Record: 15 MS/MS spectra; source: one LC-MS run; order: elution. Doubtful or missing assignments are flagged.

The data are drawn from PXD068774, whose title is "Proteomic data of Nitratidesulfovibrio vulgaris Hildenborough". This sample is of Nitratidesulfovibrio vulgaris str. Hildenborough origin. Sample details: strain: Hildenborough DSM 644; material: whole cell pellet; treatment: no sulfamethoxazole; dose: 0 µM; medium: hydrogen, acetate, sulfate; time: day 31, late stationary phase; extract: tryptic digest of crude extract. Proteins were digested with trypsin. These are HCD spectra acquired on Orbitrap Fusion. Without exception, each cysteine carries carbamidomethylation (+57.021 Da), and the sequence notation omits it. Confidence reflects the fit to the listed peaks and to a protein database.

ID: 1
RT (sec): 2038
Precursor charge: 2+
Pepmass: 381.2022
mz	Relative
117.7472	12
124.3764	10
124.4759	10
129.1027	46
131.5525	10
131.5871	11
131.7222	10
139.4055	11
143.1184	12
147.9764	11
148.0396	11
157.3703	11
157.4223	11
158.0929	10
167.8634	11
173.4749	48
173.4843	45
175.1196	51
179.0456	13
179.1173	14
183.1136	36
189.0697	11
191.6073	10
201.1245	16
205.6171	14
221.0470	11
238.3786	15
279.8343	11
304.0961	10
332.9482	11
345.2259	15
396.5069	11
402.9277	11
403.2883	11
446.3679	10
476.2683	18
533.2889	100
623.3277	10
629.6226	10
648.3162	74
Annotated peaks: 175.1196 y1 +R | 345.2259 y3 +AV | 476.2683 y4 +M | 533.2889 y5 +G | 648.3162 y6 +D | 158.0929 y1-17 | 201.1245 a2 | 304.0961 int. DGM
Best hit: LDGMAVR
Confidence in the match: 99%

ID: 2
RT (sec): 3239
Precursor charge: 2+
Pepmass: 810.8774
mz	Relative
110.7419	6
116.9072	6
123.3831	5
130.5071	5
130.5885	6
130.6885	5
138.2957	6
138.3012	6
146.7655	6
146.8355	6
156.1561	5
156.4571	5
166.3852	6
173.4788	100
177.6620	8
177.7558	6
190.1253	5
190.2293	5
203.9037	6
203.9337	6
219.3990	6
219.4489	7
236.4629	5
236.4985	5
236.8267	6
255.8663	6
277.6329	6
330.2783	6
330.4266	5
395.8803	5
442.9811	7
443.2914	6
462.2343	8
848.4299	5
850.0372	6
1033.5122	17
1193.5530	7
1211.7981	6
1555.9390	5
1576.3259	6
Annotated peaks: 462.2343 y4 | 848.4299 y7 +CLI | 1033.5122 y9 +GQ | 1193.5530 y10 +C
Best hit: EQGLCGQCLITGER
Confidence in the match: 90%

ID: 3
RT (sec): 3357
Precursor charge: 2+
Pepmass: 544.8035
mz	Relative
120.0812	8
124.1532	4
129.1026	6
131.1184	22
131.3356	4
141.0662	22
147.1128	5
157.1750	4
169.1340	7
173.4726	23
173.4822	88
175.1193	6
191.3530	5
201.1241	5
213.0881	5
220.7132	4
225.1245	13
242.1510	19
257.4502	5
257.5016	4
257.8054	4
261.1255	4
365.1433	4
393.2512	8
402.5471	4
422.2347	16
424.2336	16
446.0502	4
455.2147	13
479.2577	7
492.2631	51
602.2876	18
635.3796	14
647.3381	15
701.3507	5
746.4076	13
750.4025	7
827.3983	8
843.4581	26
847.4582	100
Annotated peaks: 147.1128 y1 +K | 393.2512 y3 +FV | 635.3796 y5 +LE | 750.4025 y6 +D | 847.4582 y7 +P | 424.2336 y7^2 | 242.1510 b2 +IQ | 129.1026 y1-18 | 479.2577 y8-18^2 | 225.1245 b2-17 | 455.2147 int. PDLE | 602.2876 int. PDLEF | 701.3507 int. PDLEFV | 120.0812 immonium F
Best hit: IQPDLEFVK
Confidence in the match: 99%

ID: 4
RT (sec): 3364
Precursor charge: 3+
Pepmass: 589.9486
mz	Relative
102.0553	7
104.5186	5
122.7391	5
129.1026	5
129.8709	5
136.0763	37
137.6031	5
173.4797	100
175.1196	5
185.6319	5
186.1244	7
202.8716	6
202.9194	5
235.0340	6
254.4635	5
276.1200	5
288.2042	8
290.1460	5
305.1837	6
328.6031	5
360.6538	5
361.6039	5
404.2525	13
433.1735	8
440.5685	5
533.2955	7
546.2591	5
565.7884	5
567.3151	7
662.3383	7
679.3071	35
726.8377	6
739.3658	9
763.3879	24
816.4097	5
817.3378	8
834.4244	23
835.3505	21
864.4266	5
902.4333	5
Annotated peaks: 404.2525 y4 | 533.2955 y5 +E | 662.3383 y6 +E | 763.3879 y7 +T | 834.4244 y8 +A | 835.3505 b7 | 129.1026 y1-18 | 816.4097 y8-18 | 817.3378 b7-18 | 102.0553 immonium E | 136.0763 immonium Y
Best hit: QEGYIEDVATEEGSIK
Confidence in the match: 90%
Probable co-eluting peptide: YSISDTAEYGDYVTGK, 3+, precursor 590.27. Ions: 305.1837 y3 | 567.3151 y5 | 739.3658 y7 | 902.4333 y8

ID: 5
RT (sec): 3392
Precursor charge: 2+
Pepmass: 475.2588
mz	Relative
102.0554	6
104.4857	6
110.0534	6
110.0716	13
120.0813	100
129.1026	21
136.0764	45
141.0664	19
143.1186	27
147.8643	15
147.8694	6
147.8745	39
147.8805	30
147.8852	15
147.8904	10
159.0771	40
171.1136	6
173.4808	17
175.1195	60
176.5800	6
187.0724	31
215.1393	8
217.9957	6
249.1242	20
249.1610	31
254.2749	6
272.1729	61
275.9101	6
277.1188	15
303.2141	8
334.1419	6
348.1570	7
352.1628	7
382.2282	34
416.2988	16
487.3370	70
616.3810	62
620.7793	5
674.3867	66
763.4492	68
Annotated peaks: 175.1195 y1 +R | 303.2141 y2 +K | 416.2988 y3 +L | 487.3370 y4 +A | 616.3810 y5 +E | 763.4492 y6 +F | 382.2282 y6^2 | 187.0724 b2 +GE | 334.1419 b3 +F | 159.0771 a2 | 249.1242 int. EF-28 | 277.1188 int. EF | 348.1570 int. FEA | 102.0554 immonium E | 120.0813 immonium F
Best hit: GEFEALKR
Confidence in the match: 99%

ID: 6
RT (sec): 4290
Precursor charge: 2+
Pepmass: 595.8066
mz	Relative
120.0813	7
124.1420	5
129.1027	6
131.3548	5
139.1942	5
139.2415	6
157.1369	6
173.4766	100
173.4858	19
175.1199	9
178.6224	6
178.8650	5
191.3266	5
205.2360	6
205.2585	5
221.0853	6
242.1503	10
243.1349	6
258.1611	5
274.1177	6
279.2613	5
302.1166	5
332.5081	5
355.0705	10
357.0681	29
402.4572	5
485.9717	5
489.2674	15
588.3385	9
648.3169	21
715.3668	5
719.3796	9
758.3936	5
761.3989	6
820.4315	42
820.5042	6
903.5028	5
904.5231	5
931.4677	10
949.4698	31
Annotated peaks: 489.2674 y4 | 588.3385 y5 +V | 719.3796 y6 +M | 820.4315 y7 +T | 949.4698 y8 +E | 242.1503 b3 +GAI | 129.1027 y1-18 | 931.4677 y8-18
Best hit: GAIETMVDNLK
Confidence in the match: 99%

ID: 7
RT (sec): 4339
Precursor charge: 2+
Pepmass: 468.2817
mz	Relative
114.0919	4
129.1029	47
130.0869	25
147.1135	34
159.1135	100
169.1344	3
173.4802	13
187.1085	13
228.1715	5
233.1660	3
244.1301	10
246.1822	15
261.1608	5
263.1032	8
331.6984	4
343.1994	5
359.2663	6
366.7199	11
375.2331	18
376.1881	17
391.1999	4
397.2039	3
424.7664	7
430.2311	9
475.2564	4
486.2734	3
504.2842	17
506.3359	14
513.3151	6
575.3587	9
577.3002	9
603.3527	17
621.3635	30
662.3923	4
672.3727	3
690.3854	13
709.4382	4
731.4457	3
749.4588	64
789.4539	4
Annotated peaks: 147.1135 y1 +K | 246.1822 y2 +V | 359.2663 y3 +L | 506.3359 y4 +F | 621.3635 y5 +D | 749.4588 y6 +K | 375.2331 y6^2 | 424.7664 y7^2 +V | 187.1085 b2 +SV | 430.2311 b4 +KD | 577.3002 b5 +F | 690.3854 b6 +L | 789.4539 b7 +V | 129.1029 y1-18 | 130.0869 y1-17 | 228.1715 y2-18 | 603.3527 y5-18 | 731.4457 y6-18 | 366.7199 y6-17^2 | 672.3727 b6-18 | 159.1135 a2 | 662.3923 a6 | 233.1660 int. FL-28 | 244.1301 int. KD | 261.1608 int. FL | 263.1032 int. DF | 343.1994 int. VKD | 376.1881 int. DFL | 391.1999 int. KDF | 475.2564 int. DFLV | 504.2842 int. KDFL
Best hit: SVKDFLVK
Confidence in the match: 99%

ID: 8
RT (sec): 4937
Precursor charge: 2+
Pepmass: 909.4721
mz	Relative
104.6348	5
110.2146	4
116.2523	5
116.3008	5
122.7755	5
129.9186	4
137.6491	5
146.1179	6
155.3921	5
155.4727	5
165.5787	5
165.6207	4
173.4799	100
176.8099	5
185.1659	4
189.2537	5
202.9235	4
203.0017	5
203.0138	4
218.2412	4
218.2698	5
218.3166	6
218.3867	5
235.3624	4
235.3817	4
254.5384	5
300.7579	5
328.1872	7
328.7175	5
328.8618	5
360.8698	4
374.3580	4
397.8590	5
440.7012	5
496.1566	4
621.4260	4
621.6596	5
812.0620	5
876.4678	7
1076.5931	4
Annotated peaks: 876.4678 y8 | 1076.5931 y10 +TV | 328.1872 b3 +IVD | 185.1659 a2
Best hit: IVDIDADTVTLDLGETK
Confidence in the match: 60%

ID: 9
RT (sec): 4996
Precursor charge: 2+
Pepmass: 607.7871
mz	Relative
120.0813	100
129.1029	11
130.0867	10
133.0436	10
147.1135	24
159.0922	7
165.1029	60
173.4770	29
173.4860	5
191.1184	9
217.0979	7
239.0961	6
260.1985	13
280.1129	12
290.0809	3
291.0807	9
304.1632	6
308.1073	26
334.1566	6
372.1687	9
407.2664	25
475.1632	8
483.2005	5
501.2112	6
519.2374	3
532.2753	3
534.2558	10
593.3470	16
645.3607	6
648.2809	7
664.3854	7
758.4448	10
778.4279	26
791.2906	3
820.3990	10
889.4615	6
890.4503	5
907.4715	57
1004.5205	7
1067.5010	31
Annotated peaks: 147.1135 y1 +K | 260.1985 y2 +I | 407.2664 y3 +F | 593.3470 y4 +W | 664.3854 y5 +A | 778.4279 y6 +N | 907.4715 y7 +E | 1067.5010 y8 +C | 534.2558 y8^2 | 308.1073 b2 +FC | 129.1029 y1-18 | 130.0867 y1-17 | 889.4615 y7-18 | 890.4503 y7-17 | 791.2906 b6-17 | 280.1129 a2 | 290.0809 int. CE | 334.1566 int. WF | 372.1687 int. NAW | 475.1632 int. CENA | 501.2112 int. ENAW | 519.2374 int. NAWF | 120.0813 immonium F | 133.0436 immonium C(cam) | 159.0922 immonium W
Best hit: FCENAWFIK
Confidence in the match: 99%

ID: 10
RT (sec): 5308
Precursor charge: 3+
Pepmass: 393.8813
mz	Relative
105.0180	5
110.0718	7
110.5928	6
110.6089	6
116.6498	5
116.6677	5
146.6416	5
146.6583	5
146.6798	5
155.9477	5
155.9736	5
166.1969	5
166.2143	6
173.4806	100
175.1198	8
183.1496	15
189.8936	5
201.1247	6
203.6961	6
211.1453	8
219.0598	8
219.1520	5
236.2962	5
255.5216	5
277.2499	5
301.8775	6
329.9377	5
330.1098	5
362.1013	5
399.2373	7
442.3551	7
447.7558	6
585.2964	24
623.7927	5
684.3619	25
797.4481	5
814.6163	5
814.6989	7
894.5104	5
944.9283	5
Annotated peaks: 175.1198 y1 +R | 585.2964 y4 +HCL | 684.3619 y5 +V | 797.4481 y6 +L | 894.5104 y7 +P | 447.7558 y7^2 | 110.0718 immonium H
Best hit: LGDPLVHCLR
Confidence in the match: 99%

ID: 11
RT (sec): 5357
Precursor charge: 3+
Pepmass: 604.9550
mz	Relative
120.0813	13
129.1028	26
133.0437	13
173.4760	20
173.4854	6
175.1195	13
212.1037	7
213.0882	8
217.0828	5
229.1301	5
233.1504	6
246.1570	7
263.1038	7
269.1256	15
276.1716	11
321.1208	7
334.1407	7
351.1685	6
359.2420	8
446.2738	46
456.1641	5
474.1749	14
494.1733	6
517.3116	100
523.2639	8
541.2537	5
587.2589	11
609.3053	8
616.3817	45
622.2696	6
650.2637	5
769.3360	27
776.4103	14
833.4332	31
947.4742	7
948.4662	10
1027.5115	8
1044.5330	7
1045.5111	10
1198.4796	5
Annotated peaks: 175.1195 y1 +R | 246.1570 y2 +A | 359.2420 y3 +I | 446.2738 y4 +S | 517.3116 y5 +A | 616.3817 y6 +V | 776.4103 y7 +C | 833.4332 y8 +G | 947.4742 y9 +N | 1044.5330 y10 +P | 276.1716 b2 +FK | 609.3053 b5 +FDA | 769.3360 b6 +C | 229.1301 y2-17 | 1027.5115 y10-17 | 212.1037 int. PN | 263.1038 int. FD | 269.1256 int. PNG | 334.1407 int. FDA | 494.1733 int. FDAC | 120.0813 immonium F | 133.0437 immonium C(cam)
Best hit: FKFDACPNGCVASIAR
Confidence in the match: 99%

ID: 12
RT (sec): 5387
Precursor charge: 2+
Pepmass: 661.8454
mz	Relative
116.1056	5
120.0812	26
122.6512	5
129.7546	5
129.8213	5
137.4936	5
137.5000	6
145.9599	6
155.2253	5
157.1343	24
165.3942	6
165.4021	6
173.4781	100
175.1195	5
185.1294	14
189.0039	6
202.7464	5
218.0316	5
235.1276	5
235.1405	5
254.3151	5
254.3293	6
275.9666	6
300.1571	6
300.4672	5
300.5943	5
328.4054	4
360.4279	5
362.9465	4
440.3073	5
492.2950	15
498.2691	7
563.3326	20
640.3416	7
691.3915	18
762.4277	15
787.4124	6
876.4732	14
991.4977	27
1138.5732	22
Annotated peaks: 175.1195 y1 +R | 492.2950 y4 +GIF | 563.3326 y5 +A | 691.3915 y6 +Q | 762.4277 y7 +A | 876.4732 y8 +N | 991.4977 y9 +D | 1138.5732 y10 +F | 185.1294 b2 +AL | 157.1343 a2 | 120.0812 immonium F
Best hit: ALFDNAQAGIFR
Confidence in the match: 99%

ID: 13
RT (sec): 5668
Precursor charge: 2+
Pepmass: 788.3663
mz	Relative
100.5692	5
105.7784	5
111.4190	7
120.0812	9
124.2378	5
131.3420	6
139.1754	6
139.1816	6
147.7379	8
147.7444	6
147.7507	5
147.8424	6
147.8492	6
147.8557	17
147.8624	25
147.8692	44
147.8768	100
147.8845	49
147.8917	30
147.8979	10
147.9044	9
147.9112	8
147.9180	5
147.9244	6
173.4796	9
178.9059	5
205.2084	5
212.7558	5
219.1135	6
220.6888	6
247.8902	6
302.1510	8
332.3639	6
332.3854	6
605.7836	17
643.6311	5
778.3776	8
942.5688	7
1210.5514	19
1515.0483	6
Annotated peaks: 778.3776 y8 | 1210.5514 y12 | 605.7836 y12^2 | 219.1135 b2 +AF | 120.0812 immonium F
Best hit: AFFPGFMSNSQTGGK
Confidence in the match: 60%

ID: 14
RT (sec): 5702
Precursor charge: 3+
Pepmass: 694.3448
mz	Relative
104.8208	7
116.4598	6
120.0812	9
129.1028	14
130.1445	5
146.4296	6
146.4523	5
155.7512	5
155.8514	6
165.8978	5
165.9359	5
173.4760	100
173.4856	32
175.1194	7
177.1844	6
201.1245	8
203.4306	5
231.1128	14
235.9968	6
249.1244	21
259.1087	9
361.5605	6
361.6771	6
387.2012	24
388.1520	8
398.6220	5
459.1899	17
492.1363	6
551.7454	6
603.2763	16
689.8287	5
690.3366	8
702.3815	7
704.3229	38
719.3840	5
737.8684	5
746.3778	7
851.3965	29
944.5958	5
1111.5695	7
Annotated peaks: 175.1194 y1 +R | 387.2012 y3 +PD | 603.2763 y5 +SE | 704.3229 y6 +T | 851.3965 y7 +F | 689.8287 y12^2 | 746.3778 y13^2 +I | 737.8684 y13-17^2 | 259.1087 b2-18 | 388.1520 b3-18 | 459.1899 b4-18 | 249.1244 a2 | 120.0812 immonium F | 690.3366 y12^2 isotope
Best hit: EFEAIIGKENVFTSEPDR
Confidence in the match: 90%

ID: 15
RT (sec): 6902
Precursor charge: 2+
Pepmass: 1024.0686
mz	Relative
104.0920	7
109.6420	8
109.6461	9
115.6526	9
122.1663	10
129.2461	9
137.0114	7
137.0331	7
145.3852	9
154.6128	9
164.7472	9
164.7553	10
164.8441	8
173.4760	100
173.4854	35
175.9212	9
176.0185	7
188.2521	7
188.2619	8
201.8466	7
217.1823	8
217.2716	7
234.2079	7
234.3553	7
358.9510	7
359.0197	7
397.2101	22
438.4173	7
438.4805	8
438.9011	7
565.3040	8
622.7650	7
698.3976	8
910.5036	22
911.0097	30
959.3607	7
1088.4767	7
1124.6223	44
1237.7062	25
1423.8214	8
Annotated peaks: 698.3976 y8 | 1124.6223 y12 | 1237.7062 y13 +L | 910.5036 y19^2 | 911.0097 y19^2 isotope
Best hit: AGVPGIESVLGQLQAAGGPGLR
Confidence in the match: 60%